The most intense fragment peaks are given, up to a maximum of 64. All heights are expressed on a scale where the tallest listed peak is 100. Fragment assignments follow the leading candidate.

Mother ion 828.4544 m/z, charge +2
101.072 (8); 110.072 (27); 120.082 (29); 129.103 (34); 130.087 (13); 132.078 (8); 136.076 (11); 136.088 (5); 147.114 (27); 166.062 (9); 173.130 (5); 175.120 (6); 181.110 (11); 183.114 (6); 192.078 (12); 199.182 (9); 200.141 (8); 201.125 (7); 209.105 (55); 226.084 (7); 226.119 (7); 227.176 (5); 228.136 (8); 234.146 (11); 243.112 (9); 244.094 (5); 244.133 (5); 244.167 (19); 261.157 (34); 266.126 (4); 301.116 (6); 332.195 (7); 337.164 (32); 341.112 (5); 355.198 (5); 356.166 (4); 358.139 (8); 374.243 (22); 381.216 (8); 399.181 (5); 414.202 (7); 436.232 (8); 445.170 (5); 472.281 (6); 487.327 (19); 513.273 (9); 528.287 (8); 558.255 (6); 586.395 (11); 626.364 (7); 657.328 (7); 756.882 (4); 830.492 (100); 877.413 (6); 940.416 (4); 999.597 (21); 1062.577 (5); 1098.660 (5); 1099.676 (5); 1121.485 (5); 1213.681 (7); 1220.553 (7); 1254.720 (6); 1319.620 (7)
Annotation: Imm-Q (101.072) | y1-H2O (129.103) | y1-NH3 (130.087) | y1 (147.114) | a2 (173.130) | b2-H2O (183.114) | b2 (201.125) | y2-NH3 (244.133) | y2 (261.157) | int(GDQ) (301.116) | int(NQD) (358.139) | y3 (374.243) | int(GDQI) (414.202) | int(SNQD) (445.170) | y4 (487.327) | b5 (558.255) | y5 (586.395) | b6 (657.328) | b9-NH3 (940.416) | y9 (999.597) | y10 (1098.660) | y11 (1213.681)
Call: LSNQDVGDQIVIINK
Probability: 99%
Modifications: none
Matched intensity: 34%
Backbone bonds with an ion: 9 of 14
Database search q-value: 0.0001
Source protein: Polyamine acetyltransferase (CAALFM_C114500CA, A0A1D8PFY0)
Residues: 166-180
Observed mass: 1654.894 Da

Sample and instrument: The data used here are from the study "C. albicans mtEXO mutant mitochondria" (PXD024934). Organism of origin: Candida albicans. Sample details: material: isolated mitochondria; extract: FASP trypsin digest. Proteins were cut into peptides with trypsin. Tandem mass spectra were obtained on LTQ Orbitrap Elite by means of HCD fragmentation.